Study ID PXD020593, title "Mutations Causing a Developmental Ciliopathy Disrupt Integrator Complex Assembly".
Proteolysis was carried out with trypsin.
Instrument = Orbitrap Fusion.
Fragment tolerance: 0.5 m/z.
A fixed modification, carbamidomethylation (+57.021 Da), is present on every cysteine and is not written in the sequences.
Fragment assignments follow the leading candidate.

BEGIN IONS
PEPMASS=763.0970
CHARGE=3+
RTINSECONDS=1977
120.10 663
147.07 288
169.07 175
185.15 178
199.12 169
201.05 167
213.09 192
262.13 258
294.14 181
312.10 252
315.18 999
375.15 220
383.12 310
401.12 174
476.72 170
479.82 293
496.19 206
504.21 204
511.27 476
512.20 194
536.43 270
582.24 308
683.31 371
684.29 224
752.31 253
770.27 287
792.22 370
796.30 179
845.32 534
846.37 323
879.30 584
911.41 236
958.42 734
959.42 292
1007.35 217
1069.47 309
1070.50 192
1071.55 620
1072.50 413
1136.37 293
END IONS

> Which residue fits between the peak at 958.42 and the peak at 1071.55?
The residue matching the gap of 113.13 is leucine or isoleucine (L/I), residue mass 113.08.

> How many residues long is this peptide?
Residue count: 21.

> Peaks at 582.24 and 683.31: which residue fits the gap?
The match is threonine (T): gap 101.07, residue mass 101.05.

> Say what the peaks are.
y1+ +K	147.07
y3+ +PA	315.18
y5+ +PV	511.27
y6+ +A	582.24
y7+ +T	683.31
y8+ +I	796.30
y9+ +D	911.41
y11+ +GT	1069.47
b7+	845.32
b8+ +L	958.42
b8++	479.82
b9+ +L	1071.55
b9++	536.43
y2-NH3+	201.05
imm F	120.10
y5+ isotope	512.20
b7+ isotope	846.37
b8+ isotope	959.42
y11+ isotope	1070.50
b9+ isotope	1072.50

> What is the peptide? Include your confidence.
TFRPTLELLFGTDITAPVPAK
Est. probability: 0.99

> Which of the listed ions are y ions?
y1, y3, y5, y6, y7, y8, y9 and y11.

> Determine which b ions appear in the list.
b7, b8 and b9.

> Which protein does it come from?
Mediator of RNA polymerase II transcription subunit 15 (MED15, Q9Y149, Drosophila melanogaster), residues 586 to 606.

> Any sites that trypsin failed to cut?
No missed sites.